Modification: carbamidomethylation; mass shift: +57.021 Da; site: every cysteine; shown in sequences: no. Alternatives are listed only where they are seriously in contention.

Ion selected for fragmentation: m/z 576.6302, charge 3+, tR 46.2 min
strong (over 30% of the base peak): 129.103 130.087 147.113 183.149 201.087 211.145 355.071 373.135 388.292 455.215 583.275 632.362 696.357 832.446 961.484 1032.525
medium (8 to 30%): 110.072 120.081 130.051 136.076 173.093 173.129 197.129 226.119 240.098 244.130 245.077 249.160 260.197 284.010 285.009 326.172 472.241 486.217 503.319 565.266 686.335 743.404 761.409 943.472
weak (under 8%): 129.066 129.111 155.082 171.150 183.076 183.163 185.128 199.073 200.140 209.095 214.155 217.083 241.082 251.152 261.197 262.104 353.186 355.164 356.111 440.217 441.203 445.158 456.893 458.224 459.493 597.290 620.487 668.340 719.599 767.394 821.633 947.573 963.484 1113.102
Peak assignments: 147.113 y1 +K, 260.197 y2 +I, 388.292 y3 +K, 503.319 y4 +D, 632.362 y5 +E, 761.409 y6 +E, 832.446 y7 +A, 961.484 y8 +E, 1032.525 y9 +A, 211.145 b2 +PL, 326.172 b3 +N[Deamidated], 455.215 b4 +E, 583.275 b5 +Q, 696.357 b6 +I, 767.394 b7 +A, 129.103 y1-H2O, 130.087 y1-NH3, 943.472 y8-H2O, 472.241 y8-H2O²⁺, 565.266 b5-H2O, 183.149 a2, 173.093 internal AE-CO, 183.076 internal AE-H2O, 185.128 internal IA, 201.087 internal AE, 217.083 internal N[Deamidated]E-CO, 244.130 internal DK, 245.077 internal N[Deamidated]E, 373.135 internal N[Deamidated]EQ, 445.158 internal AEED, 486.217 internal LN[Deamidated]EQ
First choice: PLN[Deamidated]EQIAEAEEDKIK
Posterior probability: 0.99
Elemental formula: C74H122N18O29
Calculated mass: 1726.8625 Da
Precursor error: +3.6 ppm
Share of listed intensity explained: 71%
Backbone bonds with an ion: 13 of 14
Order not fixed by the main ion series: P1-L2

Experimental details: The sample was sourced from Homo sapiens. Peptides were produced with trypsin as the protease. Fragmentation method: HCD.